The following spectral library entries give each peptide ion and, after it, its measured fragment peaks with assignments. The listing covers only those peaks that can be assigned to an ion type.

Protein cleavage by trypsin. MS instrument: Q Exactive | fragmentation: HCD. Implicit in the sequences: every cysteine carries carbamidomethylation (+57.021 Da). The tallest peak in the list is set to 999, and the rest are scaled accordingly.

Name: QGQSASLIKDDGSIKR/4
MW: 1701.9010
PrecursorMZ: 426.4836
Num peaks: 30
168.077 135 b2-H2O
169.061 520 b2-NH3
175.119 471 y1
186.088 346 b2
271.674 177 y5-H2O²⁺
280.679 739 y5²⁺
297.119 391 b3-NH3
303.214 218 y2
338.192 324 y6²⁺
383.165 110 b4-H2O
395.707 223 y7²⁺
411.238 565 y11³⁺
416.299 132 y3
421.980 923 p-H2O⁴⁺
422.231 852 p-NH3⁴⁺
434.917 368 y12³⁺
451.242 264 y8-NH3²⁺
454.203 124 b5-H2O
459.753 999 y8²⁺
463.928 493 y13³⁺
507.289 123 y9-H2O²⁺
516.297 945 y9²⁺
541.236 223 b6-H2O
560.356 263 y5
572.838 357 y10²⁺
616.354 923 y11²⁺
651.871 150 y12²⁺
675.378 224 y6
695.390 206 y13²⁺
790.405 612 y7
ID confidence: 0.99

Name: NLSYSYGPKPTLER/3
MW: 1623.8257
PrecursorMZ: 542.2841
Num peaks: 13
136.076 73 imm(Y)
175.119 72 y1
200.139 106 a2
228.135 29 b2
308.178 26 y5²⁺
518.294 61 y4
530.795 19 y9²⁺
574.310 36 y10²⁺
597.336 34 y5-H2O
615.347 999 y5
655.842 35 y11²⁺
699.357 135 y12²⁺
897.519 17 y8
ID confidence: 0.99